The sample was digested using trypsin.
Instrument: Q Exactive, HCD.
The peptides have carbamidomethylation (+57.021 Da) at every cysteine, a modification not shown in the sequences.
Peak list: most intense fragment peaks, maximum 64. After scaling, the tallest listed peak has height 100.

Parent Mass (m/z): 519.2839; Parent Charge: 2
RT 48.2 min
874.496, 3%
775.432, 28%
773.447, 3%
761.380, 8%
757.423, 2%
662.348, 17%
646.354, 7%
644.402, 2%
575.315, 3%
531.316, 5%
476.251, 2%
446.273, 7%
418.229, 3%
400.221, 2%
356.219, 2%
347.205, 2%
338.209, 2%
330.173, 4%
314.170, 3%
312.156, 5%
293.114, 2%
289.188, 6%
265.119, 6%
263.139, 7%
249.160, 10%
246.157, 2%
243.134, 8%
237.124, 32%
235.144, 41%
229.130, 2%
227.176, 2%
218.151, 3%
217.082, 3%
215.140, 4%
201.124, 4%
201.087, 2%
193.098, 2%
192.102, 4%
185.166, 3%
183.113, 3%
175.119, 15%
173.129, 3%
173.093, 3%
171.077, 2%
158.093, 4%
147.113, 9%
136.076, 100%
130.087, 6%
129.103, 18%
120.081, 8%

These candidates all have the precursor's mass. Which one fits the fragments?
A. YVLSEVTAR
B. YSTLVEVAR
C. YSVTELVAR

A fits best.

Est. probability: 0.99
Explained peaks: 175.12 = y1; 246.16 = y2; 347.21 = y3; 446.27 = y4; 575.32 = y5; 662.35 = y6; 775.43 = y7; 874.50 = y8; 263.14 = b2; 158.09 = y1-NH3; 229.13 = y2-NH3; 757.42 = y7-H2O; 235.14 = a2; 173.09 = internal TA; 173.13 = internal LS-CO; 183.11 = internal LS-H2O; 201.12 = internal LS; 217.08 = internal SE; 136.08 = Imm-Y